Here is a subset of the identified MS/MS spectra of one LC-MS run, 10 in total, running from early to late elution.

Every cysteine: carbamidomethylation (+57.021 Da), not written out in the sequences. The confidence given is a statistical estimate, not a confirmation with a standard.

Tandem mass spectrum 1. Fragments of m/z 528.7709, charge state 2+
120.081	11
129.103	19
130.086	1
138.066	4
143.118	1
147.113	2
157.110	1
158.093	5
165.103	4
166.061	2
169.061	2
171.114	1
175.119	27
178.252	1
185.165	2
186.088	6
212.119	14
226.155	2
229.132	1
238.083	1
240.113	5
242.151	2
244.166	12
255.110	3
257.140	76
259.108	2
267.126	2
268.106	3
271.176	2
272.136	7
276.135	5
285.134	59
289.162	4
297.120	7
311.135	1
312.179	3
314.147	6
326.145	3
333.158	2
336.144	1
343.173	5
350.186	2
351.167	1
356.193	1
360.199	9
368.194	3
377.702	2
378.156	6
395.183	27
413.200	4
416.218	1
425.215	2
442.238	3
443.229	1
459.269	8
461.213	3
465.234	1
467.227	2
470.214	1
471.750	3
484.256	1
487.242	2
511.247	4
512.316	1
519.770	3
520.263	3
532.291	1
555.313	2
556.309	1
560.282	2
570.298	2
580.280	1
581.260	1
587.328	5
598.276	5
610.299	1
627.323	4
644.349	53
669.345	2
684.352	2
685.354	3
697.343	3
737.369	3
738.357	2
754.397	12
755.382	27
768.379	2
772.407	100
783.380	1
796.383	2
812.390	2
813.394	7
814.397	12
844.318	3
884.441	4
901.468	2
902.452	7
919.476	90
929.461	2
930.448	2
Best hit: HFQGQVANR
Assignment confidence: 0.99
Monoisotopic mass: 1055.5261 Da; Backbone bonds with an ion: 8 of 8; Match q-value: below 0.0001
Explained peaks:
772.41 y7
919.48 y8
257.14 a2
285.13 b2
644.35 y6
395.18 b3-H2O
175.12 y1
755.38 y7-NH3
120.08 Imm-F
360.20 y3
459.27 y4
272.14 y2-NH3
902.45 y8-NH3
314.15 internal QGQ
186.09 internal QG
276.14 internal FQ
598.28 b5
158.09 y1-NH3
343.17 y3-NH3
587.33 y5
289.16 y2
627.32 y6-NH3
520.26 precursor-NH3^2
697.34 b6
519.77 precursor-H2O^2
442.24 y4-NH3
461.21 internal FQGQ
570.30 y5-NH3
768.38 b7
333.16 internal FQG
669.35 a6
267.13 b2-H2O
470.21 b4
171.11 internal VA
356.19 internal GQVA
143.12 internal VA-CO
157.11 y1-H2O

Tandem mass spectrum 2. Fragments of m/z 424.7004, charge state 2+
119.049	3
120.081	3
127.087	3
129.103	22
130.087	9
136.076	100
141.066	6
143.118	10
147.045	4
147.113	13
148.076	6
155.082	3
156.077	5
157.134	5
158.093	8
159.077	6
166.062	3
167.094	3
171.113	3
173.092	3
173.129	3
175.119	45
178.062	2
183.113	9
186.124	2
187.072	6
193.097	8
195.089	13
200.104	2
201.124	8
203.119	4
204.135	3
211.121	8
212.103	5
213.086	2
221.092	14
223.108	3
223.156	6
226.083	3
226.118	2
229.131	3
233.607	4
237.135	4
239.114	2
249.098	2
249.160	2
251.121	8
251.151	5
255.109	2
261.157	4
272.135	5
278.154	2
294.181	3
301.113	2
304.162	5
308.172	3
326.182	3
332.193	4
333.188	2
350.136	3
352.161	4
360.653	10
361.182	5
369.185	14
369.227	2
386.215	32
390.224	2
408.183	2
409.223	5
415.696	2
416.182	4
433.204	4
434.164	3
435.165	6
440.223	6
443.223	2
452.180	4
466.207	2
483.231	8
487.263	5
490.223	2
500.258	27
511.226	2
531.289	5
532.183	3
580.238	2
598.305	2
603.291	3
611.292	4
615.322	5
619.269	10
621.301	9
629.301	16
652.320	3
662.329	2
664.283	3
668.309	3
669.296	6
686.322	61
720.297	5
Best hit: ADMAQAGGK
Assignment confidence: 0.90
Monoisotopic mass: 847.3858 Da; Backbone bonds with an ion: 6 of 8; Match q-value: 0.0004
Explained peaks:
129.10 y1-H2O
147.11 y1
130.09 y1-NH3
187.07 b2
159.08 a2
531.29 y6
332.19 y4
261.16 y3
204.14 y2
443.22 y5-NH3
415.70 precursor-H2O^2
186.12 y2-H2O
662.33 y7
Likely co-fragmented peptide: YGENPNR (2+), giving y1 175.12, b2 221.09, b3 350.14, y3 386.22, y4 500.26, y5 629.30, y6 686.32

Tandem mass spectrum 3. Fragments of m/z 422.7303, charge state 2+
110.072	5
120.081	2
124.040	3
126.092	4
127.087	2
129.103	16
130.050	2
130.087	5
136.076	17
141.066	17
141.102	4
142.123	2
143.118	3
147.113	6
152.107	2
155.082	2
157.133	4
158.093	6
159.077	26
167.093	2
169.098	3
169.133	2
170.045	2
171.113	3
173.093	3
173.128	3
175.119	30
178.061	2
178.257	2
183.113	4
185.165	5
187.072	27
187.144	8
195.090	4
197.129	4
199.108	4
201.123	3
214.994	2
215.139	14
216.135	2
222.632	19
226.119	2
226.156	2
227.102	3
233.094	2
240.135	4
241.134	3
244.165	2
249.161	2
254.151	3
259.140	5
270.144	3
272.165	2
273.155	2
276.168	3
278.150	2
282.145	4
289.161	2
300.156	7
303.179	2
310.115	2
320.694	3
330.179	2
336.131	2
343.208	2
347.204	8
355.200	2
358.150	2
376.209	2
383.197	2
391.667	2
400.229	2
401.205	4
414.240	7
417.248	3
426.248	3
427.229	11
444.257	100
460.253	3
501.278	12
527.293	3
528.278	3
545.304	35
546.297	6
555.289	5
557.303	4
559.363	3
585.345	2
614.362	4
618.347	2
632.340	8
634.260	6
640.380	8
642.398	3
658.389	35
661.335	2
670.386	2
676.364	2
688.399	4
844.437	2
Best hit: GELTPATR
Assignment confidence: 0.99
Monoisotopic mass: 843.4450 Da; Backbone bonds with an ion: 6 of 7; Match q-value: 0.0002
Explained peaks:
444.26 y4
545.30 y5
658.39 y6
175.12 y1
187.07 b2
159.08 a2
222.63 y4^2
215.14 internal LT
427.23 y4-NH3
640.38 y6-H2O
347.20 y3
187.14 internal LT-CO
300.16 b3
158.09 y1-NH3
259.14 y2-NH3
197.13 internal LT-H2O
199.11 internal TP
141.10 internal PA-CO
401.21 b4
282.15 b3-H2O
169.10 internal PA
276.17 y2
270.14 internal TPA
528.28 y5-NH3
320.69 y6-H2O^2
171.11 internal TP-CO
173.09 internal AT
527.29 y5-H2O
426.25 y4-H2O
330.18 y3-NH3
383.20 b4-H2O
273.16 y5^2
155.08 internal AT-H2O

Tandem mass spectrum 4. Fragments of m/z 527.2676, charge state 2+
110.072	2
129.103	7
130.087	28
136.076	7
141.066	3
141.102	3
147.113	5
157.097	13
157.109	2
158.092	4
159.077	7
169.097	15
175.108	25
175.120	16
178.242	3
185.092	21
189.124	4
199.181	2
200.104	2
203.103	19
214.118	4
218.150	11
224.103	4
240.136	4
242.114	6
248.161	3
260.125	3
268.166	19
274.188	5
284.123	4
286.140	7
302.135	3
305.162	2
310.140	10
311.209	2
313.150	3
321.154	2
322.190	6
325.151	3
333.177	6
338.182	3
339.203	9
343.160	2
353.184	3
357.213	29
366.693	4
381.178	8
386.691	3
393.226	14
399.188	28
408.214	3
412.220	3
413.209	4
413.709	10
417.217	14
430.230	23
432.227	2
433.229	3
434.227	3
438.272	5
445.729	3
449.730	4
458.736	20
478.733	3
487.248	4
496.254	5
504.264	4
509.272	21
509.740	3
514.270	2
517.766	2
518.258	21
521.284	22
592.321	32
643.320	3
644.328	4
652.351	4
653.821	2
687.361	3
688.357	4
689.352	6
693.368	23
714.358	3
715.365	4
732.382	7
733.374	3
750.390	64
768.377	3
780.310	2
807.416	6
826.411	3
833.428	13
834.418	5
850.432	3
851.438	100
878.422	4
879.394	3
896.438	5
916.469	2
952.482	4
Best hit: TTTGTAQAFR
Assignment confidence: 0.90
Monoisotopic mass: 1052.5251 Da; Backbone bonds with an ion: 9 of 9; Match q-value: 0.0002
Explained peaks:
851.44 y8
750.39 y7
592.32 y5
175.11 a2
693.37 y6
521.28 y4
185.09 b2-H2O
203.10 b2
175.12 y1
393.23 y3
417.22 y8-H2O^2
833.43 y8-H2O
159.08 internal TG
286.14 b3-H2O
732.38 y7-H2O
322.19 y2
242.11 internal TTG-H2O
834.42 y8-NH3
158.09 y1-NH3
366.69 y7-H2O^2
952.48 y9
141.07 internal TG-H2O
338.18 y6-H2O^2
260.13 internal TTG
305.16 y2-NH3
343.16 b4-H2O
200.10 internal AQ
157.11 y1-H2O

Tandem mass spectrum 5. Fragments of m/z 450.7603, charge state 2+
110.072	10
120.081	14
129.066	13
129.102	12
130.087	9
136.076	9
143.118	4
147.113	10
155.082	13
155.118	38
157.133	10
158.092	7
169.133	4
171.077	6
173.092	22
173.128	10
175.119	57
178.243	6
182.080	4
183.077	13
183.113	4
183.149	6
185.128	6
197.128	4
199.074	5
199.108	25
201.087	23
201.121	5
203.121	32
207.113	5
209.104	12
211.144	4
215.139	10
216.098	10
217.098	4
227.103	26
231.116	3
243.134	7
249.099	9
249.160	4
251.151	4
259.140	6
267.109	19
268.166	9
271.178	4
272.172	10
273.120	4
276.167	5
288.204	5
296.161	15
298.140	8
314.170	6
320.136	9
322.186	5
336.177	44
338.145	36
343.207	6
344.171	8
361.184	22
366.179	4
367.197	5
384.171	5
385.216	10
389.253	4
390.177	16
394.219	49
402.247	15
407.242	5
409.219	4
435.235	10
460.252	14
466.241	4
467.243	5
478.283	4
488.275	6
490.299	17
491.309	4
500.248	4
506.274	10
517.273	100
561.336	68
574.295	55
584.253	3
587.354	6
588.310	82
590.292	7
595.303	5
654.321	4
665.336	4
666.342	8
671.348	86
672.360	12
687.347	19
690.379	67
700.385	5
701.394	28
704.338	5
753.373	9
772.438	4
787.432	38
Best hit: IPEATITR
Assignment confidence: 0.99
Monoisotopic mass: 899.5076 Da; Backbone bonds with an ion: 7 of 7; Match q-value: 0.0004
Explained peaks:
561.34 y5
690.38 y6
175.12 y1
394.22 y7^2
787.43 y7
490.30 y4
385.22 y7-H2O^2
298.14 internal PEA
158.09 y1-NH3
183.15 a2
259.14 y2-NH3
276.17 y2
389.25 y3
211.14 b2
Likely co-fragmented peptide: EALAGVADR (2+), giving b2 201.09, b3 314.17, y3 361.18, y4 460.25, y5 517.27, y6 588.31, y7 701.39, y8 772.44

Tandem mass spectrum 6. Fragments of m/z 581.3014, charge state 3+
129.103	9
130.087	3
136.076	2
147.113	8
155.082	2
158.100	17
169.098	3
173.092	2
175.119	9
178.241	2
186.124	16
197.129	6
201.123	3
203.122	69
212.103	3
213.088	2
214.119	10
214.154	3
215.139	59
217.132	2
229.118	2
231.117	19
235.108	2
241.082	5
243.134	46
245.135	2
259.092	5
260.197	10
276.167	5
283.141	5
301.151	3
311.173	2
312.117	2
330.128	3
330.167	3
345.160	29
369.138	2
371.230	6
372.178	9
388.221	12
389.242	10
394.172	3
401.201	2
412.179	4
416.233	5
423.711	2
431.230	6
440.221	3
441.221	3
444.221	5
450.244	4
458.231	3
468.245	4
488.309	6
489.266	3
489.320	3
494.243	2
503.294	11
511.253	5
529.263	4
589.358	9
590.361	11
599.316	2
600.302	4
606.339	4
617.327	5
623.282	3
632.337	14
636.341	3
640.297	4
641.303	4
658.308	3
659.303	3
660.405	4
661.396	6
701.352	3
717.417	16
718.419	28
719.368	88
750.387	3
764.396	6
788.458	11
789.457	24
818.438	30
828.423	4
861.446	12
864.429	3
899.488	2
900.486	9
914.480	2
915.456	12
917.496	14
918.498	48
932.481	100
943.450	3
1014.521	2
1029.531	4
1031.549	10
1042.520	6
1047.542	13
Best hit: QIKDPANNPFQTPSGK
Assignment confidence: 0.90
Monoisotopic mass: 1740.8795 Da; Backbone bonds with an ion: 6 of 15; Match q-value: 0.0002
Explained peaks:
186.12 y2-H2O
388.22 y4
861.45 y8
129.10 y1-H2O
147.11 y1
431.23 y8^2
764.40 y7
617.33 y6
468.25 b4-NH3
600.30 y6-NH3
130.09 y1-NH3
441.22 b8^2
489.27 y5
864.43 b8-NH3
750.39 b7-NH3
214.15 a2
636.34 b6-NH3
245.14 y5^2
599.32 y6-H2O
Likely co-fragmented peptide: MVNVSENITR (2+), giving y1 175.12, b2 231.12, y2 276.17, b3 345.16, y4 503.29, y5 632.34, y6 719.37, y7 818.44, y8 932.48, y9 1031.55

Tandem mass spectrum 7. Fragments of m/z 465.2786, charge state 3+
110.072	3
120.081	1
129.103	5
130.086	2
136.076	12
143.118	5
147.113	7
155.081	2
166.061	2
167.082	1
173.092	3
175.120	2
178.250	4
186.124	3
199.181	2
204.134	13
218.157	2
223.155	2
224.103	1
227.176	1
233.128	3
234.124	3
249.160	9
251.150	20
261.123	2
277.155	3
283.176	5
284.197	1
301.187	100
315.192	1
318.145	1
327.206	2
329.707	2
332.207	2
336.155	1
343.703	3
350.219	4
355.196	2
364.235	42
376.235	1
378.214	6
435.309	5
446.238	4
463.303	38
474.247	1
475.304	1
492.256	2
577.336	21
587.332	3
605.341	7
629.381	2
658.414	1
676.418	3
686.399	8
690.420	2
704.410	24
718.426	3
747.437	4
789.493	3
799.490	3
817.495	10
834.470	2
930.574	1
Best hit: LHLVPSGILYPGK
Assignment confidence: 0.99
Monoisotopic mass: 1392.8129 Da; Backbone bonds with an ion: 11 of 12; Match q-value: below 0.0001
Explained peaks:
301.19 y3
364.24 b3
463.30 b4
704.41 b7
577.34 y5
251.15 b2
204.13 y2
136.08 Imm-Y
817.50 b8
249.16 internal LY-CO
686.40 b7-H2O
147.11 y1
435.31 a4
283.18 y3-H2O
129.10 y1-H2O
350.22 internal HLV
446.24 y4-H2O
747.44 y7
233.13 internal YP-CO
676.42 a7
343.70 b7-H2O^2
110.07 Imm-H
186.12 y2-H2O
799.49 b8-H2O
277.16 internal LY
789.49 a8
690.42 y6
130.09 y1-NH3
199.18 internal IL-CO
155.08 internal PG
261.12 internal YP
834.47 y8
629.38 b6-H2O
223.16 a2
355.20 internal PSGI
318.15 internal YPG
930.57 b9
284.20 internal GIL
227.18 internal IL
315.19 b6-H2O^2

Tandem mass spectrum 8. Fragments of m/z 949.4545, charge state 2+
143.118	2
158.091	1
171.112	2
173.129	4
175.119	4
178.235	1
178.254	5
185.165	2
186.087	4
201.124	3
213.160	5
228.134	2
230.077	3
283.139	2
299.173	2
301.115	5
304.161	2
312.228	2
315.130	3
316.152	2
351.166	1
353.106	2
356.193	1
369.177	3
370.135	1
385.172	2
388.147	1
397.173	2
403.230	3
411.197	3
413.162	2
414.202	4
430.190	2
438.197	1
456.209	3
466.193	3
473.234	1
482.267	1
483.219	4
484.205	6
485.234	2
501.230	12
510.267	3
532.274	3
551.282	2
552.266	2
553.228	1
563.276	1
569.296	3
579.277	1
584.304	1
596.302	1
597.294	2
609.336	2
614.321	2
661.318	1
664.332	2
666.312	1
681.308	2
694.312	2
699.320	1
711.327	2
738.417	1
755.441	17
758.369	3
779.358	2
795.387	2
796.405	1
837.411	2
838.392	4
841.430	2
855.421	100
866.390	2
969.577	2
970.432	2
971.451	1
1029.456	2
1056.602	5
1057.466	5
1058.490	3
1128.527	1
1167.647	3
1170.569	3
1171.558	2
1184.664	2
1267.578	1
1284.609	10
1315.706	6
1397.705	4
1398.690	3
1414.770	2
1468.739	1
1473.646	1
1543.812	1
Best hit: SLDNAINLSDPPEEVER
Assignment confidence: 0.90
Monoisotopic mass: 1896.9065 Da; Backbone bonds with an ion: 15 of 16; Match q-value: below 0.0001
Explained peaks:
855.42 y7
501.23 b5
1284.61 y11
484.21 b5-NH3
1057.47 y9
301.12 internal DNA
483.22 b5-H2O
173.13 a2
1397.71 y12
175.12 y1
186.09 internal NA
414.20 internal LDNA
838.39 y7-NH3
758.37 y6
532.27 y4
1170.57 y10
230.08 internal DN
201.12 b2
403.23 y3
970.43 y8
316.15 b3
837.41 y7-H2O
681.31 internal PPEEVE
614.32 b6
397.17 internal SDPP
304.16 y2
597.29 b6-NH3
841.43 b8
430.19 b4
413.16 b4-NH3
552.27 internal PPEEV
711.33 b7-NH3
299.17 internal NAI
473.23 a5
596.30 b6-H2O
1267.58 y11-NH3
661.32 y5
1468.74 y13
158.09 y1-NH3
Likely co-fragmented peptide: AVGQEVMQSLTPGQQVVK (2+), giving b2 171.11, b3 228.13, b4 356.19, b5 485.23, b6 584.30, y7 755.44, y9 969.58, y10 1056.60, y11 1184.66, y12 1315.71, y13 1414.77, y14 1543.81

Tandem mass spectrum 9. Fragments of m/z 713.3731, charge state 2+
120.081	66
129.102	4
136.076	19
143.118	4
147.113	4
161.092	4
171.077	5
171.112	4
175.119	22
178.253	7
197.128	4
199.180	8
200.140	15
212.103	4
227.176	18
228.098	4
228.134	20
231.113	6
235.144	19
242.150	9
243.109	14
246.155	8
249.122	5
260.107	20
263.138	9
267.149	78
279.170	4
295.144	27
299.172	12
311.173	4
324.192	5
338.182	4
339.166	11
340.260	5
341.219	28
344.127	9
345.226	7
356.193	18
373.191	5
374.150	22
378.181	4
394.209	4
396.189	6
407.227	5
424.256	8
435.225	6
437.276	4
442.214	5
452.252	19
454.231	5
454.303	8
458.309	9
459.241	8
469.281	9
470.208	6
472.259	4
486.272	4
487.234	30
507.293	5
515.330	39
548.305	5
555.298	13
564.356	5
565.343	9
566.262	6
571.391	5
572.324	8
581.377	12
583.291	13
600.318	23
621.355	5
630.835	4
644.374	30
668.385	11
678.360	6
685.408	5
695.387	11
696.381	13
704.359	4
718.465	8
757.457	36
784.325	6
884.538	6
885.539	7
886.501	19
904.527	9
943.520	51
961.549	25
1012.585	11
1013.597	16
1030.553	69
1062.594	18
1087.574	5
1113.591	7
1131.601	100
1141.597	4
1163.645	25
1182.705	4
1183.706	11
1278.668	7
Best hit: FFTSGELEGLVAR
Assignment confidence: 0.99
Monoisotopic mass: 1424.7300 Da; Backbone bonds with an ion: 12 of 12; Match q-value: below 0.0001
Explained peaks:
1131.60 y11
267.15 a2
1030.55 y10
120.08 Imm-F
943.52 y9
515.33 y5
757.46 y7
644.37 y6
341.22 internal GLVA
295.14 b2
175.12 y1
886.50 y8
458.31 y4
246.16 y2
345.23 y3
1113.59 y11-H2O
1278.67 y12
396.19 b3
231.11 internal FT-H2O
249.12 internal FT
378.18 b3-H2O
472.26 y9^2
171.11 internal GL
143.12 internal GL-CO
630.84 y12-H2O^2
Likely co-fragmented peptide: IQGIGAGFVPPVLR (2+), giving b2 242.15, b3 299.17, b5 469.28, y5 581.38, y8 884.54, y12 1182.71

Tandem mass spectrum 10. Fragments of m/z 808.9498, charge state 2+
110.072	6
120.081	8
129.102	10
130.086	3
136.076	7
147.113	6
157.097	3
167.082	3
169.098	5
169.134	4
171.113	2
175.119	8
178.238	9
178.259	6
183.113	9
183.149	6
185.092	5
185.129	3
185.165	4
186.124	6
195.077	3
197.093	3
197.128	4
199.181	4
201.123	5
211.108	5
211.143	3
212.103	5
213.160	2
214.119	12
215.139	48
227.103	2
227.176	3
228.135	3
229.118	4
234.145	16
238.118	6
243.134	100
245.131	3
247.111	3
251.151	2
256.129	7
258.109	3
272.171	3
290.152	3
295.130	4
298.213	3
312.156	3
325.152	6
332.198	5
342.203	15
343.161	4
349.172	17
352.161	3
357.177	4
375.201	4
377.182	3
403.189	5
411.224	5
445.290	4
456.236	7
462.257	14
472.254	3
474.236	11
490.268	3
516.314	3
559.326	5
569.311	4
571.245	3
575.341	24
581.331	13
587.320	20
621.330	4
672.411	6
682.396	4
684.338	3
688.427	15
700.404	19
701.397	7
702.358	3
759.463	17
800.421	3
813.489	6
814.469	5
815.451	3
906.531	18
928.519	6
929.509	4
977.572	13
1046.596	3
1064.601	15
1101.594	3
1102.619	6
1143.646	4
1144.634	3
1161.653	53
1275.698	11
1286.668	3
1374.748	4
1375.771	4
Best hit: IEVNPSAFALLIDSK
Assignment confidence: 0.99
Monoisotopic mass: 1615.8821 Da; Backbone bonds with an ion: 13 of 14; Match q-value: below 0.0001
Explained peaks:
243.13 b2
1161.65 y11
215.14 a2
575.34 y5
587.32 internal PSAFAL
906.53 y8
759.46 y7
349.17 y3
234.15 y2
1064.60 y10
688.43 y6
342.20 b3
462.26 y4
977.57 y9
581.33 y11^2
214.12 internal VN
1275.70 y12
474.24 internal PSAFA
129.10 y1-H2O
120.08 Imm-F
256.13 internal PSA
238.12 internal PSA-H2O
325.15 internal EVN-H2O
186.12 internal VN-CO
147.11 y1
211.11 internal EV-H2O
201.12 internal EV-CO
185.09 internal PS
212.10 internal NP
332.20 internal FAL
343.16 internal EVN
229.12 internal EV
1143.65 y11-H2O
199.18 internal LL-CO
298.21 internal ALL
185.13 internal AL
1046.60 y10-H2O
157.10 internal PS-CO
130.09 y1-NH3
290.15 internal AFA
1144.63 y11-NH3
167.08 internal PS-H2O
227.18 internal LL
377.18 internal SAFA

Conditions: Source species: Moorella thermoacetica ATCC 39073. Proteomics of the Moorella thermoacetica-CdS photosynthetic biohybrid system, aiming to clarify electron transport, CO2 fixation and energy production. Experimental condition: strain: ATCC 39073. Proteins were proteolysed with trypsin. The peptide ions were fragmented by HCD; the mass spectrometer was Orbitrap Fusion Lumos.